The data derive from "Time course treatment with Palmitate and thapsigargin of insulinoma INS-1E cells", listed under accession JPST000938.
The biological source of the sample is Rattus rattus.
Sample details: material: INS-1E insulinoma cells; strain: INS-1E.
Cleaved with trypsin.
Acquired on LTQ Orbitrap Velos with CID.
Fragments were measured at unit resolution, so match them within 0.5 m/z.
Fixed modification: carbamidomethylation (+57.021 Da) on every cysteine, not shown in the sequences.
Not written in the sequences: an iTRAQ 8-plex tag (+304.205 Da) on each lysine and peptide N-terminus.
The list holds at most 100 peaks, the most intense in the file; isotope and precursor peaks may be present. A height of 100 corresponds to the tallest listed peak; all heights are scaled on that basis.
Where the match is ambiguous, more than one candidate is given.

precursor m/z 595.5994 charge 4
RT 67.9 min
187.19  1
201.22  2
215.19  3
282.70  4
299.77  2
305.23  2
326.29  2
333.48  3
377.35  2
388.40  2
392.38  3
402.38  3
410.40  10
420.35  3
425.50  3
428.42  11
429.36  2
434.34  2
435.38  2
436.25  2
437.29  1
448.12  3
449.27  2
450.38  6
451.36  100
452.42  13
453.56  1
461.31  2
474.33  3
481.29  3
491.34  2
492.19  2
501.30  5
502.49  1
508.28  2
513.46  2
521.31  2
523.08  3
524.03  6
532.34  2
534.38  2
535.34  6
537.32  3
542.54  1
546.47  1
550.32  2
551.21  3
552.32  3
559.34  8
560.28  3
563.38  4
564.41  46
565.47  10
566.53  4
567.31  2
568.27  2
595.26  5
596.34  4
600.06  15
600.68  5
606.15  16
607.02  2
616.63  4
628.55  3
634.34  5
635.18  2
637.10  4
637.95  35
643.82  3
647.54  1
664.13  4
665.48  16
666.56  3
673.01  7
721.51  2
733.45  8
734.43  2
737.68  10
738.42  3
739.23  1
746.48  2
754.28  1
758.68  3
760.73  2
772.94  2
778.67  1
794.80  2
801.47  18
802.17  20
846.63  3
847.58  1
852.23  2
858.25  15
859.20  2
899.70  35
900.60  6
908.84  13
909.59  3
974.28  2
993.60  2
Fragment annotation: 451.36 = y1 +K, 564.41 = y2 +I, 665.48 = y3 +T, 420.35 = b1 +D, 634.34 = b3 +VD, 733.45 = b4 +V, 846.63 = b5 +I, 673.01 = b9++, 737.68 = b10++ +E, 801.47 = b11++ +Q, 858.25 = b12++ +L, 908.84 = b13++ +T, 501.30 = b2-H2O, 899.70 = b13-H2O++, 491.34 = a2, 452.42 = y1 isotope, 502.49 = b2-H2O isotope, 565.47 = y2 isotope, 635.18 = b3 isotope, 666.56 = y3 isotope, 734.43 = b4 isotope, 847.58 = b5 isotope
Interpretation: DVDVIFHTIEQLTIK
Posterior probability: 99%
Alternative assignments: nothing close
PTMs: only the fixed ones
Molecular formula: C95[13C]14H179N25[15N]2O31
Error: +0.6 ppm
Share of listed intensity explained: 52%
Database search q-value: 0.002
Protein: Rho guanine nucleotide exchange factor 11 (Arhgef11, Q9ES67)
Location: 1426-1440